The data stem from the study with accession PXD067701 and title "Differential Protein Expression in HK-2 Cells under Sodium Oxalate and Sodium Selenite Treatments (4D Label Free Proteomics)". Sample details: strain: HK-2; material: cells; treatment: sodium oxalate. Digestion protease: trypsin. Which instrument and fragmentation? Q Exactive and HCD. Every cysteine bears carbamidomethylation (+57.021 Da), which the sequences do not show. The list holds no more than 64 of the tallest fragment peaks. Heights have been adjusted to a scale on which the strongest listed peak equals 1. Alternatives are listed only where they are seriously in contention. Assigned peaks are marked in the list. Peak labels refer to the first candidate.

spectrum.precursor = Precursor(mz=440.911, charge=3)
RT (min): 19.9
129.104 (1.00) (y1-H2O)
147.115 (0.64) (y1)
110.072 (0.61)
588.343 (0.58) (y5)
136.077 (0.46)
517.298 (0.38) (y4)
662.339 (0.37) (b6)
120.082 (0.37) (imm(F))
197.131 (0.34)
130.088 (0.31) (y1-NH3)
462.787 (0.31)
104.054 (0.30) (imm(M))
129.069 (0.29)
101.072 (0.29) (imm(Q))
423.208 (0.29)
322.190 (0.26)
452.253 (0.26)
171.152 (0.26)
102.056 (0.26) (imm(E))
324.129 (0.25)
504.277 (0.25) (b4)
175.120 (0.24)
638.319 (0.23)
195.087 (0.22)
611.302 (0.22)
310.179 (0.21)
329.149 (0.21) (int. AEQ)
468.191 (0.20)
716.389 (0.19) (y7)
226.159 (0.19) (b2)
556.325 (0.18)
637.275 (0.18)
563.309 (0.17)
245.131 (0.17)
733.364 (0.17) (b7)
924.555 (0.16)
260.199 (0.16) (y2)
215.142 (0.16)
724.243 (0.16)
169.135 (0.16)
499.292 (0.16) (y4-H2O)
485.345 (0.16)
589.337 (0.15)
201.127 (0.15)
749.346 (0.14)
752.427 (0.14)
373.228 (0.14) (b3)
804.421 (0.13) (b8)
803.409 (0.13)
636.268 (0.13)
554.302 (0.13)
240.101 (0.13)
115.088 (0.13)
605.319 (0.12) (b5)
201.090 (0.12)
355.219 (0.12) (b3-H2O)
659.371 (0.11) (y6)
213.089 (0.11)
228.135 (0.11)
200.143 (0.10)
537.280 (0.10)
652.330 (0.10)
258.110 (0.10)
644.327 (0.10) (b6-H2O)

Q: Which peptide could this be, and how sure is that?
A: KPFMTGAAEQIK
Probability correct: 99%